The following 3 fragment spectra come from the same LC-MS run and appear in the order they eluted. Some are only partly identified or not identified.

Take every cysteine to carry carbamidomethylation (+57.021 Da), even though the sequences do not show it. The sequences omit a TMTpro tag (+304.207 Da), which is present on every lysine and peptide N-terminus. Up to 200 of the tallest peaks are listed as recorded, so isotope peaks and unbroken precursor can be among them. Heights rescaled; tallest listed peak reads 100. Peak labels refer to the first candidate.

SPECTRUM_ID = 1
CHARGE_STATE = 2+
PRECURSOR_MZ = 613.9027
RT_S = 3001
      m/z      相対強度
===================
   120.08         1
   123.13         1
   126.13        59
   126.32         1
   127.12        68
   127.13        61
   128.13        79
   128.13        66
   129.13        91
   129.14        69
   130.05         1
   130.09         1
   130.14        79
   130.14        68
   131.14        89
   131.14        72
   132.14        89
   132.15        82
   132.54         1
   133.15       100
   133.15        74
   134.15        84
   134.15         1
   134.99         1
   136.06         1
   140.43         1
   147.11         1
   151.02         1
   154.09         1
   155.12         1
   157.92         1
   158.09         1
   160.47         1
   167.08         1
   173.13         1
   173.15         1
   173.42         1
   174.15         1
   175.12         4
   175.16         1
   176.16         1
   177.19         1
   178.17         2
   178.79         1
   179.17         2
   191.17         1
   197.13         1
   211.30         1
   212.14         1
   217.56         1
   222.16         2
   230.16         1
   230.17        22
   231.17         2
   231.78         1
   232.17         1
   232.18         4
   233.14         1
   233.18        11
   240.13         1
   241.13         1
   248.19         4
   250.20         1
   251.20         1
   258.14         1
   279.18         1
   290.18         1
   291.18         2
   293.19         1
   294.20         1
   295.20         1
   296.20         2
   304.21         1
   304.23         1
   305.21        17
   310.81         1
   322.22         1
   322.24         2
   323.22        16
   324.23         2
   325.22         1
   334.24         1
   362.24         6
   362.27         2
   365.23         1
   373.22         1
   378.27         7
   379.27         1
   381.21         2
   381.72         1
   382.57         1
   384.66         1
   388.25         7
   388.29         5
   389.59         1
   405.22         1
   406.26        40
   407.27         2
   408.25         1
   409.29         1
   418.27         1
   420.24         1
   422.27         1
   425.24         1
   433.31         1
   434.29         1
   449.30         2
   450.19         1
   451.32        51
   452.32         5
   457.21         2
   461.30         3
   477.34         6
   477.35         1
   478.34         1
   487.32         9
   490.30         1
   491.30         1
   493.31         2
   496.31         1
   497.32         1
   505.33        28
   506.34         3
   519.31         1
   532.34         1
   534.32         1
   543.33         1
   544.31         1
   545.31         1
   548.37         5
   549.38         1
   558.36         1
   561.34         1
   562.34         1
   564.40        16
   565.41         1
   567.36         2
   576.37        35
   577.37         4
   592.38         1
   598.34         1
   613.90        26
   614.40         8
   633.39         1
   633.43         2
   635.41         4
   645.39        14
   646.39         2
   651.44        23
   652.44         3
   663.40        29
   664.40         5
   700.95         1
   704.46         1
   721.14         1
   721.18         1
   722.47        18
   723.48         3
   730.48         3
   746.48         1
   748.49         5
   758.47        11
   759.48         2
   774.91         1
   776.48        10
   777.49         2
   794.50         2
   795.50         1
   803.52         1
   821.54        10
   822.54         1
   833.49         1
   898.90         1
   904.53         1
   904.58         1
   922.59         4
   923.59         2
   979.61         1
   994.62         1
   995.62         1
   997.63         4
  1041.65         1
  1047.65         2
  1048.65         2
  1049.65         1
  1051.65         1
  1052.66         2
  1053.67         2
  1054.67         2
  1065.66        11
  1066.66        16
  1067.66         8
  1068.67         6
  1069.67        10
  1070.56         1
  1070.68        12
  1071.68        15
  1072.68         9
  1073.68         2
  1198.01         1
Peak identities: none
Proposed sequence: not identified

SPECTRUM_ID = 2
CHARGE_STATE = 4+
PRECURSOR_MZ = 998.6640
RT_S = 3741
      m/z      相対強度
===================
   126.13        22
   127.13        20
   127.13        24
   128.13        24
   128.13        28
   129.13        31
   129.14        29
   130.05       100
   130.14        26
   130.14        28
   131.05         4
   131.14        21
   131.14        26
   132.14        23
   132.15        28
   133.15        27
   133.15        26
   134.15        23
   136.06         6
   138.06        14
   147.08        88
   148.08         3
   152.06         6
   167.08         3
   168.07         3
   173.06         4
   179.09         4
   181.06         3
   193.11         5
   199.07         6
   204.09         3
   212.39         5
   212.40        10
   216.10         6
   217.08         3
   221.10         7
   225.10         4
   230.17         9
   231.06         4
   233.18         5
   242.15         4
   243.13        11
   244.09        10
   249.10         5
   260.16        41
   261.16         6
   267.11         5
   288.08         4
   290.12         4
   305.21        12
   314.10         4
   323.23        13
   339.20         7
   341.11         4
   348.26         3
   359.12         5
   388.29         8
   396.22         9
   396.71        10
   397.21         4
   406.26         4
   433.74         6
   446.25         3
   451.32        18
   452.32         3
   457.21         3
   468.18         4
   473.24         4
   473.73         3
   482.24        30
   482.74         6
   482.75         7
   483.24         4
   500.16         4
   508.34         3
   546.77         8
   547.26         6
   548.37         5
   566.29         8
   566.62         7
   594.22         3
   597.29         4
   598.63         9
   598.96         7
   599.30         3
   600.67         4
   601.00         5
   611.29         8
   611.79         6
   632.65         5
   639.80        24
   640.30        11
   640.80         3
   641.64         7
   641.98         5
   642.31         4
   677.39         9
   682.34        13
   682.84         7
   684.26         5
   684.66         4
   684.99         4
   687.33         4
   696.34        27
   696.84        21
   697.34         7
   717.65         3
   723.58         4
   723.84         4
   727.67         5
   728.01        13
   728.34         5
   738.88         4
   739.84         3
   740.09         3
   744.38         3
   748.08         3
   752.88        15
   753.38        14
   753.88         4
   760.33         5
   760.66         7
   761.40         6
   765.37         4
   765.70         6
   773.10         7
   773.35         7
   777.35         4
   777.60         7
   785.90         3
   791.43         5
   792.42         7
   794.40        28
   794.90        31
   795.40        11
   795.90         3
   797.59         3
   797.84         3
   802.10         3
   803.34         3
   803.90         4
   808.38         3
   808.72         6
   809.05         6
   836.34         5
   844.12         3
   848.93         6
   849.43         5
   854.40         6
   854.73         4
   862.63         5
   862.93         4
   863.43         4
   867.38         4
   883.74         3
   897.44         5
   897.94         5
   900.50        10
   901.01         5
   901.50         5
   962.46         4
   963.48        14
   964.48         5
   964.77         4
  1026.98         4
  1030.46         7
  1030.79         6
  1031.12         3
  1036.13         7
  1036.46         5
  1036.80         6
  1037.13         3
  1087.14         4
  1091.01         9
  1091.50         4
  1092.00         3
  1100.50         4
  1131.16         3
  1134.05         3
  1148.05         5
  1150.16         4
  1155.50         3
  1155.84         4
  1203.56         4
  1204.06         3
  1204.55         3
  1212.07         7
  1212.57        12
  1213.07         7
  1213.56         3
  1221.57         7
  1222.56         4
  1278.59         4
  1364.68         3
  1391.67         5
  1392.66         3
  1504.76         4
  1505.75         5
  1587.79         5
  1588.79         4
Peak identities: none
Proposed sequence: unidentified

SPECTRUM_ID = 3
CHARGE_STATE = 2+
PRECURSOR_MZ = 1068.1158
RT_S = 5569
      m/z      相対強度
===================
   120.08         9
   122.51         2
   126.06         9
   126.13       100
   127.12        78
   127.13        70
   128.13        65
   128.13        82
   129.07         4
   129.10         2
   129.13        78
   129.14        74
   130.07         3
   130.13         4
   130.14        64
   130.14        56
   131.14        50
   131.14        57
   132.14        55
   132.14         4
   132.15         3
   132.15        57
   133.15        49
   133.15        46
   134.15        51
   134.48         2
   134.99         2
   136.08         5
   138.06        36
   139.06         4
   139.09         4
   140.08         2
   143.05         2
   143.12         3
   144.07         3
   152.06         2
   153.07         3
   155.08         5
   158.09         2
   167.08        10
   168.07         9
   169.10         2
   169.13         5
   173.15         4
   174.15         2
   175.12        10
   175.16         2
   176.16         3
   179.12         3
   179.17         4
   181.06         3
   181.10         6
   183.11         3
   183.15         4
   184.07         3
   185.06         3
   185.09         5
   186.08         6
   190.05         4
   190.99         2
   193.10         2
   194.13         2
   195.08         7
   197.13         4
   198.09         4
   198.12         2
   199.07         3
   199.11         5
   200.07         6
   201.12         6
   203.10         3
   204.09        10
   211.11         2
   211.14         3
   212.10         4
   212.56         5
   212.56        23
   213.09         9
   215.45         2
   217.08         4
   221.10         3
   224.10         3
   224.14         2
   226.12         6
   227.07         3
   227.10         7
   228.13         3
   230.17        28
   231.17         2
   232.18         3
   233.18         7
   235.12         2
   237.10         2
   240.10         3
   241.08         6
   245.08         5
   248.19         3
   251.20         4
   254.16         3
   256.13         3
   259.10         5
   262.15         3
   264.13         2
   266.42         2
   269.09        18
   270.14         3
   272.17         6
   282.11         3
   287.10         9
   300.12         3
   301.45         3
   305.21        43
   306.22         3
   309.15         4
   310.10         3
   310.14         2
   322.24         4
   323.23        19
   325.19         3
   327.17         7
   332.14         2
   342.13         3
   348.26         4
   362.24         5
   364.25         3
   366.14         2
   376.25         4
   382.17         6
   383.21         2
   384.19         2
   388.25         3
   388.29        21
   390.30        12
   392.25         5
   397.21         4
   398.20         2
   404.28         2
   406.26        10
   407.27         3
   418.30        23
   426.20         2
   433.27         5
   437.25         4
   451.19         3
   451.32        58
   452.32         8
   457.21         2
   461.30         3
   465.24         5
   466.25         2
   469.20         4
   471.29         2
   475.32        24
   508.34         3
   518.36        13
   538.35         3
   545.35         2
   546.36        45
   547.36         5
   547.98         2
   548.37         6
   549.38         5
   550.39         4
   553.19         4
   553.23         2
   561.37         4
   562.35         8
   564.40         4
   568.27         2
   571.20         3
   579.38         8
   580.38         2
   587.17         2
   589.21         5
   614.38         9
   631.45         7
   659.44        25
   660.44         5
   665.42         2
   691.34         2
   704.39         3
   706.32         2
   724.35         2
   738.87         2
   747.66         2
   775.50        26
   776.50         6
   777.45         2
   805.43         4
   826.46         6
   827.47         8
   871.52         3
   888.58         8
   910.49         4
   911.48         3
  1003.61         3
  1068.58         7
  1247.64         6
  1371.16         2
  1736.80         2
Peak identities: y(1) +K 451.32; y(2) +Q 579.38; y(4) +PV 775.50; y(5) +L 888.58; y(6) +D 1003.61; b(1) +L 418.30; b(2) +G 475.32; b(3) +A 546.36; b(4) +L 659.44; b(6) +PD 871.52; b(10) 1247.64; y(2)-18 561.37; y(2)-17 562.35; a(1) 390.30; a(3) 518.36; a(4) 631.45; internal-PDS-18 282.11; internal-PDS 300.12; internal-PVQ 325.19; internal-ALPD 397.21; internal-PDSSSD 589.21; tag ion 305.21; reporter 126.13; reporter 127.12; reporter 127.13; reporter 128.13; reporter 128.13; reporter 129.13; reporter 129.14; reporter 130.13; reporter 130.14; reporter 130.14; reporter 131.14; reporter 131.14; reporter 132.14; reporter 132.14; reporter 132.15; reporter 132.15; reporter 133.15; reporter 133.15; reporter 134.15; tag ion isotope 306.22; y(1) isotope 452.32; b(3) isotope 547.36; y(2) isotope 580.38; b(4) isotope 660.44; y(4) isotope 776.50
Proposed sequence: LGALPDSSSDLPVQK, probable
Backbone bonds with an ion: 10 of 14

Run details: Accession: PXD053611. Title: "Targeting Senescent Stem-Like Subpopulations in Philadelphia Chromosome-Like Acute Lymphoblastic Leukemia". This sample is of Mus musculus origin. Experimental condition: run type: fraction series; material: leukemia cells from xenograft; health: CRLF2-rearranged Ph-like B-cell acute lymphoblastic leukemia; treatment: ruxolitinib in vivo; extract: TiO2 phosphopeptide enrichment; mixed channels: ruxolitinib 0, 3, 7, 28, 56 days in two xenograft models; fraction: 19. The protease used was trypsin. Setup: Q Exactive HF, HCD.